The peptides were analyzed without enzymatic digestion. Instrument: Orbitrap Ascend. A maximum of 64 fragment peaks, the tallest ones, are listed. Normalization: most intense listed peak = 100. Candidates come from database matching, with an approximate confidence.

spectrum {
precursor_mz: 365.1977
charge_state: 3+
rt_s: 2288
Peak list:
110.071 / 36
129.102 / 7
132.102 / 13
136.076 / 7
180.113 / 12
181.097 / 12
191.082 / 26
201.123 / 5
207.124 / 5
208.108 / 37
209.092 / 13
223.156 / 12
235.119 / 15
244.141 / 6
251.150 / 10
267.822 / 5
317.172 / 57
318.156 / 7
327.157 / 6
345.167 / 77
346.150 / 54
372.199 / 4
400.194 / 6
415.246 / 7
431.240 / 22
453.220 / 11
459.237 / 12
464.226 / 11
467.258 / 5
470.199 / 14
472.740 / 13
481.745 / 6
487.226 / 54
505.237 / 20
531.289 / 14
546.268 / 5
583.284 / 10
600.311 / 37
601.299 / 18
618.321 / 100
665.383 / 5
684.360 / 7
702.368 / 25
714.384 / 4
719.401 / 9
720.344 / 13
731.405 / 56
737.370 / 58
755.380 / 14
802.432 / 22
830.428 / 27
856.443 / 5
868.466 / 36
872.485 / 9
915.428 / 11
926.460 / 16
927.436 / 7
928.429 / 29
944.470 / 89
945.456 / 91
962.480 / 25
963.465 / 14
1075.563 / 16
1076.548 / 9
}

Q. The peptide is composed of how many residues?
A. 9 amino acid residues.

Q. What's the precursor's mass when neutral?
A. Take the m/z, subtract 1.00728, multiply what remains by 3, and you get 1092.571 Da.

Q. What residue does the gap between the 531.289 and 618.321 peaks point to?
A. Gap of 87.032 observed, consistent with residue mass 87.032 for serine (S).

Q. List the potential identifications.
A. {"QPHLSRQDL": "high, 99%"}

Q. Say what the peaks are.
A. 618.32 = y5 | 945.46 = b8-NH3 | 944.47 = b8-H2O | 345.17 = b3-H2O | 731.41 = y6 | 346.15 = b3-NH3 | 487.23 = int. SRQD | 600.31 = y5-H2O | 208.11 = b2-H2O | 110.07 = immonium H | 868.47 = y7 | 830.43 = b7-NH3 | 962.48 = b8 | 702.37 = b6-NH3 | 601.30 = y5-NH3 | 235.12 = int. PH | 531.29 = y4 | 132.10 = y1 | 472.74 = b8-H2O^2 | 209.09 = b2-NH3 | 459.24 = b4-NH3 | 223.16 = int. HL-CO | 251.15 = int. HL | 719.40 = b6 | 400.19 = int. RQD | 244.14 = int. SR | 481.75 = b8^2 | 207.12 = int. PH-CO | 546.27 = b5-NH3 | 201.12 = int. LS | 372.20 = int. SRQ | 714.38 = y6-NH3

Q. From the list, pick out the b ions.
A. b6 and b8.

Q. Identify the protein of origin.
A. Eukaryotic translation initiation factor 2 subunit 3B (EIF2S3B, Q2VIR3), residues 12 to 20; the same sequence is also encoded elsewhere (other genes: 1).

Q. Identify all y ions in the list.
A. y1, y4, y5, y6 and y7.

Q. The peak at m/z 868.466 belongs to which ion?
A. The ion y7 gives the peak at m/z 868.466; it corresponds to the last 7 residues (HLSRQDL), charge 1+.